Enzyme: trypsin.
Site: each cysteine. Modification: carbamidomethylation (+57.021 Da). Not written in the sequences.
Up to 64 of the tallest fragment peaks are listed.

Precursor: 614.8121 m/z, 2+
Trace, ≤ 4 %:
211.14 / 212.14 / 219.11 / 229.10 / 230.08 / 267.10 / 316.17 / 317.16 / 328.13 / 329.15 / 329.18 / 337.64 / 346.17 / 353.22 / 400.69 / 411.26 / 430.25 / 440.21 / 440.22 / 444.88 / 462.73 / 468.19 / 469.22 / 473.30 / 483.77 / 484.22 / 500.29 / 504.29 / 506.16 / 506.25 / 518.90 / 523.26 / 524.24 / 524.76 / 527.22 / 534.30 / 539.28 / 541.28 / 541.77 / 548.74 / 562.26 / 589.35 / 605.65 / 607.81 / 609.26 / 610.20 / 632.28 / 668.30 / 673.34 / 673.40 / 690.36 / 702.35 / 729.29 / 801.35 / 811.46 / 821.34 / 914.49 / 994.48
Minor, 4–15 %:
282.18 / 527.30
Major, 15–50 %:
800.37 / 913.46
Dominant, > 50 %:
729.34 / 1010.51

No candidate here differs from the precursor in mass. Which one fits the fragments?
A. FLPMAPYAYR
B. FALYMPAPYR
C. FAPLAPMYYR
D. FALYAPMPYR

Answer: C (FAPLAPMYYR). Matches (b and y ions) = 1 for A, 3 for B, 10 for C and 3 for D.

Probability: 99%
Ion assignments: 211.14 (internal PL) | 219.11 (b(2)) | 229.10 (internal PM) | 282.18 (internal APL) | 316.17 (b(3)) | 353.22 (internal APLA) | 400.69 (y(6)^2+) | 484.22 (y(3)-17) | 500.29 (b(5)) | 541.28 (y(9)^2+) | 541.77 (y(9)^2+ M+1) | 632.28 (y(4)) | 673.34 (internal PLAPMY) | 729.34 (y(5)) | 800.37 (y(6)) | 913.46 (y(7)) | 1010.51 (y(8))